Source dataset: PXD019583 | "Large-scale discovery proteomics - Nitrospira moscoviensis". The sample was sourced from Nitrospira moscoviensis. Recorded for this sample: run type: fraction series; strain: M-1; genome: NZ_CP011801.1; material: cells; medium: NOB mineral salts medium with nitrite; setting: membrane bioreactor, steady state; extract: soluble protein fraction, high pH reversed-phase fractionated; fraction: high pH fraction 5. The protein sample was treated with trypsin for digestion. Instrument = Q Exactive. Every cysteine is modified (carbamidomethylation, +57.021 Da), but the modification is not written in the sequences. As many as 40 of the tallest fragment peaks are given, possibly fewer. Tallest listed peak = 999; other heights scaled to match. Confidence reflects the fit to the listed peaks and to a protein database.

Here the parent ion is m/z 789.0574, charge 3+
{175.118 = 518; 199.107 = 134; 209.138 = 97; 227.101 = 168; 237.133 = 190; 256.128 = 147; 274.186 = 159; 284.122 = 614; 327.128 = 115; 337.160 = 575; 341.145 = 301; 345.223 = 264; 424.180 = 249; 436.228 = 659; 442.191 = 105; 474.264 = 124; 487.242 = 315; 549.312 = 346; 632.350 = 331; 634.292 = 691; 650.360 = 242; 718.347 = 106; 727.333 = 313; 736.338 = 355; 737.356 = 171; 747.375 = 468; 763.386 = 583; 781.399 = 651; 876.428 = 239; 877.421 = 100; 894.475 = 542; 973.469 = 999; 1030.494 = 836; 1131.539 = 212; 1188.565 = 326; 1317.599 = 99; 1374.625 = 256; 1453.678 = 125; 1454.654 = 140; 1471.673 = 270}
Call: AQHVITMIPGEGTGPEICEAVR (prob. 99%)
Mods: only the fixed ones; Elemental formula: C100H165N29O33S2; Calculated mass: 2364.1566 Da; Precursor mass error: -2.6 ppm; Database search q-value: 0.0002; Protein's organism: Nitrospira moscoviensis
Fragment ions:
175.118	y1
199.107	PE-CO internal
209.138	HV-CO internal
227.101	PE internal
237.133	HV internal
256.128	TGP internal
274.186	y2
284.122	PGE internal
337.160	b3
341.145	PGEG internal
345.223	y3
436.228	b4
442.191	PGEGT internal
474.264	y4
487.242	y8++
549.312	b5
632.350	b6-H2O
634.292	y5
650.360	b6
727.333	y14-H2O++
736.338	y14++
747.375	y6
763.386	b7-H2O
781.399	b7
876.428	y7
894.475	b8
973.469	y8
1030.494	y9
1131.539	y10
1188.565	y11
1317.599	y12
1374.625	y13
1453.678	y14-H2O
1454.654	y14-NH3
1471.673	y14